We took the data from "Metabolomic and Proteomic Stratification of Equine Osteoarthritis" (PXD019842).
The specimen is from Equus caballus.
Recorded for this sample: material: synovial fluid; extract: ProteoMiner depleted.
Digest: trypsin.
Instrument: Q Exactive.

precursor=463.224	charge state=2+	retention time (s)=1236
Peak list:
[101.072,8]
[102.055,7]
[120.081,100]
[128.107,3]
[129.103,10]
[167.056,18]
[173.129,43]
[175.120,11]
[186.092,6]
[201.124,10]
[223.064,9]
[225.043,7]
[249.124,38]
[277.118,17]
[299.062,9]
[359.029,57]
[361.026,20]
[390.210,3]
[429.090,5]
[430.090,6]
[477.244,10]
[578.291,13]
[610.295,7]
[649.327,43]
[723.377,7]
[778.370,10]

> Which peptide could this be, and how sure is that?
#1 FEATSSGAR (0.99)

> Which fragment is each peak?
imm. E at 102.055 | imm. F at 120.081 | y1 at 175.120 | a2 at 249.124 | b2 at 277.118 | y4 at 390.210 | y5 at 477.244 | y6 at 578.291 | y7 at 649.327 | y8 at 778.370

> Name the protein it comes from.
IQ motif containing GTPase activating protein 2 (IQGAP2, F6V6L8), residues 666 to 674.

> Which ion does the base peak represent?
Peak m/z 120.081 -> imm. F: the immonium ion of phenylalanine.

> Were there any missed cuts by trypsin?
It has none.